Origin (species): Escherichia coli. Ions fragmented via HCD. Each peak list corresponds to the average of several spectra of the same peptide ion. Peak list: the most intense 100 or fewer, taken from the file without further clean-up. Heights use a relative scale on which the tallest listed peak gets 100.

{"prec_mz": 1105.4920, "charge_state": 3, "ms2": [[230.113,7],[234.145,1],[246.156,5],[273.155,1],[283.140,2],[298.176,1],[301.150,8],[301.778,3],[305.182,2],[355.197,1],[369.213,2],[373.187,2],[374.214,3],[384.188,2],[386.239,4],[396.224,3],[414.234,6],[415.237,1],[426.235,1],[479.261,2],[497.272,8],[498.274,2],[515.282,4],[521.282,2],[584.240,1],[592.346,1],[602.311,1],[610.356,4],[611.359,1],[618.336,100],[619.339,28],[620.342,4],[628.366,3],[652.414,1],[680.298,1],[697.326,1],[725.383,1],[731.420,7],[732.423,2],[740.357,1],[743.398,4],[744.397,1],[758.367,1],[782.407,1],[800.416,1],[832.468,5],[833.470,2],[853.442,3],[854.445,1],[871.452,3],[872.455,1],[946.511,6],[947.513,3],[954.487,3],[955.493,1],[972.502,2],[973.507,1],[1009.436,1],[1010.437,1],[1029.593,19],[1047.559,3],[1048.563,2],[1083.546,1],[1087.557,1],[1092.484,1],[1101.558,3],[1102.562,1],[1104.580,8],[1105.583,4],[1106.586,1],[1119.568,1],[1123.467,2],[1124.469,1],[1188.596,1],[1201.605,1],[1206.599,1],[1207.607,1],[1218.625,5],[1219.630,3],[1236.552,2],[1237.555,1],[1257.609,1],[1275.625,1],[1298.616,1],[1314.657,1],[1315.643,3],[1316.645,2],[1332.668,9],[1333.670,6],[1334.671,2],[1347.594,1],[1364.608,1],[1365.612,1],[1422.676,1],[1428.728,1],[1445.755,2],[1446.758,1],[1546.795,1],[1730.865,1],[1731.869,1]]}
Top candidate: T(ph)GNELTLDGAT(ph)FSAETTLNNGTNTIPFQAR (10%) or T(ph)GNELTLDGATFS(ph)AETTLNNGTNTIPFQAR (10%) or T(ph)GNELTLDGATFSAET(ph)TLNNGTNTIPFQAR (10%) or TGNELT(ph)LDGAT(ph)FSAETTLNNGTNTIPFQAR (10%)
Fragment ions (first sequence): 246.156 is y2, 373.187 is internal PFQ, 374.214 is y3, 426.235 is internal NTIP, 515.282 is y9-H2O++, 521.282 is y4, 618.336 is y5, 619.339 is y5 M+1, 620.342 is y5 M+2, 731.420 is y6, 732.423 is y6 M+1, 832.468 is y7, 833.470 is y7 M+1, 946.511 is y8, 947.513 is y8 M+1, 1047.559 is y9, 1048.563 is y9 M+1, 1087.557 is y10-NH3, 1201.605 is y11-NH3, 1218.625 is y11, 1219.630 is y11 M+1, 1314.657 is y12-H2O, 1315.643 is y12-NH3, 1316.645 is y12-NH3 M+1, 1332.668 is y12, 1333.670 is y12 M+1, 1334.671 is y12 M+2, 1428.728 is y13-NH3, 1445.755 is y13, 1446.758 is y13 M+1, 1546.795 is y14